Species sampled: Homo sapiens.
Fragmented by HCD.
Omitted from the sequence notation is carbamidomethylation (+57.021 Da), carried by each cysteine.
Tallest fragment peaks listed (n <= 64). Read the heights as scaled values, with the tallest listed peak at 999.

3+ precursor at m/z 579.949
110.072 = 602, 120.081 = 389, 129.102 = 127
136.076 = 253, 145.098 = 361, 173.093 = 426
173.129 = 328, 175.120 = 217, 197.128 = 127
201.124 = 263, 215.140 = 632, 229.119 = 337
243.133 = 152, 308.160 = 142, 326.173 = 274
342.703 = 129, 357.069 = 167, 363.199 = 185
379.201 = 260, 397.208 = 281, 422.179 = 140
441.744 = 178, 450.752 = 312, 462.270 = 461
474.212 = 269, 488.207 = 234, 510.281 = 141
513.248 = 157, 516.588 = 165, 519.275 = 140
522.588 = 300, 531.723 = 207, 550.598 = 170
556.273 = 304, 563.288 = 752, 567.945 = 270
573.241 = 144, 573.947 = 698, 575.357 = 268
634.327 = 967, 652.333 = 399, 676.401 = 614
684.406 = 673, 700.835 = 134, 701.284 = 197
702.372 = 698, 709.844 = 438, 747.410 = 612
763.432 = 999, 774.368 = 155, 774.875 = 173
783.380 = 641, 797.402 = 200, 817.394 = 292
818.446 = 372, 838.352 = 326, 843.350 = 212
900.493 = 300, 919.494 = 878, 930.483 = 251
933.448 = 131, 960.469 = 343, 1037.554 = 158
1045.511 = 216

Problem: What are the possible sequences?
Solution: ATFDHEHHSTIVSTR
P(correct): 99%
Lower-ranked matches: nothing close

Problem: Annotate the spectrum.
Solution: imm H = 110.072 | imm F = 120.081 | a2+ = 145.098 | b2+ = 173.093 | y1+ = 175.120 | int(TI-H2O) = 197.128 | int(TI) = 215.140 | y3+ = 363.199 | y8-H2O++ = 441.744 | y8++ = 450.752 | y4+ = 462.270 | b8++ = 488.207 | y9-H2O++ = 510.281 | y9++ = 519.275 | y13+++ = 522.588 | b9++ = 531.723 | y14+++ = 556.273 | b10-H2O++ = 573.241 | precursor-H2O+++ = 573.947 | y5+ = 575.357 | y11++ = 652.333 | y6+ = 676.401 | y12-H2O++ = 700.835 | b6+ = 701.284 | y12++ = 709.844 | y7+ = 763.432 | y13-H2O++ = 774.368 | y13-NH3++ = 774.875 | y13++ = 783.380 | b7+ = 838.352 | y8+ = 900.493 | y9+ = 1037.554